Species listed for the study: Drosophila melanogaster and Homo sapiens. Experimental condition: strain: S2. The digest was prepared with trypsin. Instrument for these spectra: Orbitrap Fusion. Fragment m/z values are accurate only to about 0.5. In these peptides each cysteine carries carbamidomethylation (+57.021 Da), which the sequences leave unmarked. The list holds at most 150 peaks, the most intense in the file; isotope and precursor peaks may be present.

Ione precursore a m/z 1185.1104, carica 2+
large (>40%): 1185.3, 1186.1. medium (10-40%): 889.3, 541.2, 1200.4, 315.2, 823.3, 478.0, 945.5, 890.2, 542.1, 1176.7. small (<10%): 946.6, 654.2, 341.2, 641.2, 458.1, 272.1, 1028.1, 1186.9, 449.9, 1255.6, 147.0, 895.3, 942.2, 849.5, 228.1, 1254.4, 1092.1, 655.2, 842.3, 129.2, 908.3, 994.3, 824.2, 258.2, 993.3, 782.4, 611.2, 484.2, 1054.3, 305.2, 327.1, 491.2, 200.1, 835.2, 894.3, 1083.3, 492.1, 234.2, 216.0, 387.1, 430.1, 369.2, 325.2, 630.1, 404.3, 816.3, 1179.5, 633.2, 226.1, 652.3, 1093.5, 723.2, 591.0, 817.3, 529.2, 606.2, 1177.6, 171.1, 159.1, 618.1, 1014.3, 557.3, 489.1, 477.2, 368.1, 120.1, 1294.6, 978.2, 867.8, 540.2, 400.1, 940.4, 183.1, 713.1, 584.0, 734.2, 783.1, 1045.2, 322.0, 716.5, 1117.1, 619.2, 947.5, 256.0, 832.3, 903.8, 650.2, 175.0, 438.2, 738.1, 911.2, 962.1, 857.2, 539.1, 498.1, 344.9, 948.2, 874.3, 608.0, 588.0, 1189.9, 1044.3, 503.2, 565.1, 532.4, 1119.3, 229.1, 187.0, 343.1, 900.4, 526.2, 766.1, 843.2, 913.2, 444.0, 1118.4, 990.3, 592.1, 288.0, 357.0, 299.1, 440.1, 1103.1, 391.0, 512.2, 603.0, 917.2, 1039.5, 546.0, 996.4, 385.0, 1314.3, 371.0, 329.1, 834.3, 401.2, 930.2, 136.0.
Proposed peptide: SVQYLNEIKDSVVAGFQWASK, 99%
Molecular formula: C108H165N27O33 | Precursor mass error: -0.0 ppm | Intensity explained: 13% | Backbone bonds with an ion: 15 of 20 | Source protein: Eukaryotic translation elongation factor 2 (eEF2, P13060) | Residues whose order the peaks leave open: S1-V2, N6-E7, I8-K9, S11-V12, F16-Q17
Marked peaks:
mz,ion
120.1,imm F
136.0,imm Y
147.0,y1
187.0,b2
234.2,y2
305.2,y3
315.2,b3
478.0,b4
491.2,y4
591.0,b5
766.1,y6
816.3,b7-H2O
823.3,y7
824.2,y7 isotope
834.3,b7
894.3,y8
993.3,y9
1028.1,y18²⁺
1179.5,y11
1294.6,y12